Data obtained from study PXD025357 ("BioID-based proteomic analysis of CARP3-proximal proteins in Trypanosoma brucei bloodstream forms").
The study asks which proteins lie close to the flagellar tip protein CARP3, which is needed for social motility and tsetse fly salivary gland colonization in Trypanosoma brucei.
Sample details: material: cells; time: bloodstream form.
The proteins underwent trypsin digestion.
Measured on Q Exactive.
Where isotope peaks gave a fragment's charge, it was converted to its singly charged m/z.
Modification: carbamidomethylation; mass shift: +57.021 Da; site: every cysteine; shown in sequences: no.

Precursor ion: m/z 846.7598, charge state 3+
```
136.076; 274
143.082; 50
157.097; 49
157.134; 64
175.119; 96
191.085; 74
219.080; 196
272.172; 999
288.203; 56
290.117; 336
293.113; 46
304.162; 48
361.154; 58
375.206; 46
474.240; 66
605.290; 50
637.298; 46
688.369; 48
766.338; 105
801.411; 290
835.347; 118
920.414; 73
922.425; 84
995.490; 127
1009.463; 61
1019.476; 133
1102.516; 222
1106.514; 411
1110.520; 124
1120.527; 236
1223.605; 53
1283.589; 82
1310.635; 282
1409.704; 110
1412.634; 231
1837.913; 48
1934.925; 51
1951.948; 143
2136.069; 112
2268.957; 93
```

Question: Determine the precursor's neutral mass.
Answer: 2537.258 Da, obtained as 3 × (m/z − 1.00728).

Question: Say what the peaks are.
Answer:
175.119  y1
191.085  a2
219.080  b2
290.117  b3
304.162  y2
474.240  b5
605.290  y5
801.411  y7
995.490  y9
1110.520  y10
1223.605  y11
1310.635  y12
1409.704  y13
1837.913  y17
1934.925  y18-NH3
1951.948  y18
2136.069  y20

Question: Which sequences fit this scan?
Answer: SMAIAINNSNLVSIDGHPVTAEER
Est. probability: 0.99

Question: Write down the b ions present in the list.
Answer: b2, b3 and b5.

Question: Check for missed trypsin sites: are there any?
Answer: None.